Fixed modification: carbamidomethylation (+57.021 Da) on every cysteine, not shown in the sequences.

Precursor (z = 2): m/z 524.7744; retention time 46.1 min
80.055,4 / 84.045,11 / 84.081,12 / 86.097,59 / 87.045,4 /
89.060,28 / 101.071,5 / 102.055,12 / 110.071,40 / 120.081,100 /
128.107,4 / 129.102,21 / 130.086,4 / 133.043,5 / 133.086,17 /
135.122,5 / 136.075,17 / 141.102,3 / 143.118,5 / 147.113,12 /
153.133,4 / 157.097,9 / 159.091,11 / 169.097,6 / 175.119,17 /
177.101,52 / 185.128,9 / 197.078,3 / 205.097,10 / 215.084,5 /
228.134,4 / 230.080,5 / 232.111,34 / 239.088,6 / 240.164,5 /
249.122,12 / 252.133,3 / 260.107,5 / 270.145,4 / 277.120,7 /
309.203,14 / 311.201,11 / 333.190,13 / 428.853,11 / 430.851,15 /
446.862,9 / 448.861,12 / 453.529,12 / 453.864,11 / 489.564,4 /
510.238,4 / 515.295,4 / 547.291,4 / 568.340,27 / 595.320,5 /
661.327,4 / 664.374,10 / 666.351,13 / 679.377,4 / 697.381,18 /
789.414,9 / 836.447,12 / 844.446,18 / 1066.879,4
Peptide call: GFFEGSIASK(+6), 85%
Mods: a heavy SILAC label on K10 | Molecular formula: C42[13C]6H71N11O15 | Calculated mass: 1047.5332 Da | Mass error: +1.0 ppm | Explained intensity: 40% | Bond coverage: 6 of 9 | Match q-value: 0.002 | Taxon: Mus musculus | Observed mass: 1047.534 Da | Residues the ladder does not order: G1-F2, G5-I7
Fragment ions: 84.045 = immonium E-H2O, 86.097 = immonium L/I, 102.055 = immonium E, 120.081 = immonium F, 135.122 = y1-H2O, 153.133 = y1, 177.101 = a2, 205.097 = b2, 240.164 = y2, 311.201 = y3, 568.340 = y6, 679.377 = y7-H2O, 697.381 = y7, 844.446 = y8

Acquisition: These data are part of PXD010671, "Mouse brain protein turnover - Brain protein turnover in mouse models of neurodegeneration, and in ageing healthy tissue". Sample from Mus musculus. Conditions of this sample: medium: heavy lysine (13C6-lysine) diet. The peptides come from proteins digested with trypsin. Instrument used: Q Exactive. Fragmentation used: HCD.